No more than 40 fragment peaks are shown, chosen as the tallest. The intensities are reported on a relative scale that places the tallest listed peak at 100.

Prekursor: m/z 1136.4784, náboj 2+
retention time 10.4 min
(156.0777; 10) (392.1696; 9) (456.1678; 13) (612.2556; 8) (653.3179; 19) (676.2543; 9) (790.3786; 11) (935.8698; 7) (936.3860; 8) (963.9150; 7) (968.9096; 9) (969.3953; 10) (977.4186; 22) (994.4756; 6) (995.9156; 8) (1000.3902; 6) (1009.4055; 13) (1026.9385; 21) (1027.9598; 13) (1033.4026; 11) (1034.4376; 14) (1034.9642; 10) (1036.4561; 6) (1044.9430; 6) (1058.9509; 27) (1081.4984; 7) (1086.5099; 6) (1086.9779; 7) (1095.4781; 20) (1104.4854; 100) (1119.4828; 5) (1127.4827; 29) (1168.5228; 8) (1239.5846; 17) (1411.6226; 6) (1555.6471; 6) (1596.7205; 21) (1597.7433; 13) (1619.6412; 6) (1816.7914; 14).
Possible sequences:
#1 GM[Oxidation]GGHGYGGAGDASSGFHGGHFVH, probability 99%
PTMs: oxidation on M2; Formula: C97H130N32O31S; Monoisotopic mass: 2270.9300 Da; Share of listed intensity explained: 73%; Neutral mass: 2270.942 Da
Labelled peaks:
ion	m/z
y1+	156.0777
b5-CH4SO+	392.1696
b5+	456.1678
b7-CH4SO+	612.2556
y6+	653.3179
b7+	676.2543
y7+	790.3786
b21++	935.8698
y20++	977.4186
y9+	994.4756
b22-H2O++	1000.3902
b22++	1009.4055
b12+	1033.4026
y22++	1034.4376
b23++	1058.9509
y10+	1081.4984
prec-CH4SO++	1104.4854
prec-H2O++	1127.4827
y11+	1168.5228
y12+	1239.5846
y14+	1411.6226
b18-CH4SO+	1555.6471
y17+	1596.7205
b18+	1619.6412
y19+	1816.7914

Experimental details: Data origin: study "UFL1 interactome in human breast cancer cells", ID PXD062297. This one is from Homo sapiens. The sample: strain: MDA-MB-231; material: cells; genotype: stable expression of Flag-UFL1; treatment: MG132; anti-Flag pull-down of Flag-UFL1; time: 6 h MG132; extract: anti-Flag immunoprecipitate, in-gel tryptic digest. The digestion used trypsin. How were the spectra acquired? On Q Exactive, using HCD.